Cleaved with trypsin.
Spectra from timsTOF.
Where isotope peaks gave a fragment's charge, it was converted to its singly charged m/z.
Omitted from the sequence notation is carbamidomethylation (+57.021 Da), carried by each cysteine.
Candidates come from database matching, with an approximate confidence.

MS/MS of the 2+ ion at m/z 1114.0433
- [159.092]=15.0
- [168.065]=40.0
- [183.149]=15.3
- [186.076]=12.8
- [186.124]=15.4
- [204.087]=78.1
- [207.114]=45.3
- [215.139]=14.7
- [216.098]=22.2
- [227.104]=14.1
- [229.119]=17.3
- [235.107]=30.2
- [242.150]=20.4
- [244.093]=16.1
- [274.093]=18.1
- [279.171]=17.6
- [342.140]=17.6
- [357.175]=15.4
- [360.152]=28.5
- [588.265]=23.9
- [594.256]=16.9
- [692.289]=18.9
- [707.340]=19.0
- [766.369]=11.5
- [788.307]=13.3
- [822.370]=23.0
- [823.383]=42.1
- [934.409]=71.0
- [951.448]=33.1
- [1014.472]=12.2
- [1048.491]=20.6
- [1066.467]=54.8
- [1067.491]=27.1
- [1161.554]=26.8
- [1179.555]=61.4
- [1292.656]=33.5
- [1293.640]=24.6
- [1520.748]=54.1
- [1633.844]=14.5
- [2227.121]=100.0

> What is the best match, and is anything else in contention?
AYSGSQIDILIDQGKDDEFL
ID confidence: 99%

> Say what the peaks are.
internal GK = 186.124 | a2 = 207.114 | internal SQ = 216.098 | internal ID = 229.119 | b2 = 235.107 | internal QI = 242.150 | internal DQ = 244.093 | y2 = 279.171 | internal SGSQ = 360.152 | b6 = 594.256 | b7 = 707.340 | y6 = 766.369 | b8 = 822.370 | y7 = 823.383 | y8-NH3 = 934.409 | y8 = 951.448 | b19(2+) = 1048.491 | y9 = 1066.467 | y10-H2O = 1161.554 | y10 = 1179.555 | y11 = 1292.656 | y13 = 1520.748 | y14 = 1633.844

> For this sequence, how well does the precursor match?
Calculated m/z 1114.0419 implies an error of +1.3 ppm.